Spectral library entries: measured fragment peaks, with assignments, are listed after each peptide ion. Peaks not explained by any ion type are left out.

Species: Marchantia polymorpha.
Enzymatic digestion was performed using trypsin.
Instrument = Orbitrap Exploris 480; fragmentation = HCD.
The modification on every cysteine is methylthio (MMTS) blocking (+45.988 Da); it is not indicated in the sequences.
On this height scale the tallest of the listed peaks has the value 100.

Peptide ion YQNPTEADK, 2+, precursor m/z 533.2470
129.10 5 y1-H2O
130.09 3 y1-NH3
136.08 100 imm(Y)
147.11 6 y1
181.10 38 internal PT-H2O
199.11 2 internal PT
212.10 3 internal NP
243.11 3 internal QN
262.14 4 y2
264.13 2 a2
275.10 10 b2-NH3
292.13 23 b2
310.14 2 internal PTE-H2O
328.15 3 internal PTE
330.66 5 y6(2+)
333.18 8 y3
389.15 2 b3-NH3
399.19 4 internal PTEA
406.17 6 b3
442.19 3 internal NPTE
442.71 3 y8-H2O(2+)
444.21 3 y4-H2O
462.22 7 y4
514.21 6 internal PTEAD
563.27 6 y5
642.31 3 y6-H2O
660.32 36 y6
756.35 3 y7-H2O
757.33 5 y7-NH3
774.36 31 y7
885.39 11 y8-NH3
902.42 2 y8
Posterior probability: 99%

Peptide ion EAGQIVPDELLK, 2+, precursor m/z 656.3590
129.07 7 internal AG
129.10 7 y1-H2O
130.09 3 y1-NH3
147.11 8 y1
173.09 19 a2
183.08 18 b2-H2O
186.09 39 internal GQ
197.13 3 internal VP
201.09 10 b2
213.09 5 internal PD
240.10 2 b3-H2O
243.13 3 internal EL
257.12 30 internal AGQ
258.11 2 b3
260.20 6 y2
299.17 8 internal GQI
342.13 19 internal PDE
357.70 4 y6(2+)
368.16 28 b4-H2O
373.28 6 y3
386.17 12 b4
441.20 5 internal VPDE
455.21 28 internal PDEL
471.26 3 a5
481.24 9 b5-H2O
484.31 2 y4-H2O
499.25 5 b5
502.32 10 y4
568.30 14 internal PDELL
617.35 4 y5
696.39 3 y6-H2O
714.40 100 y6
795.46 2 y7-H2O
813.47 46 y7
926.55 27 y8
1111.64 6 y10
Posterior probability: 99%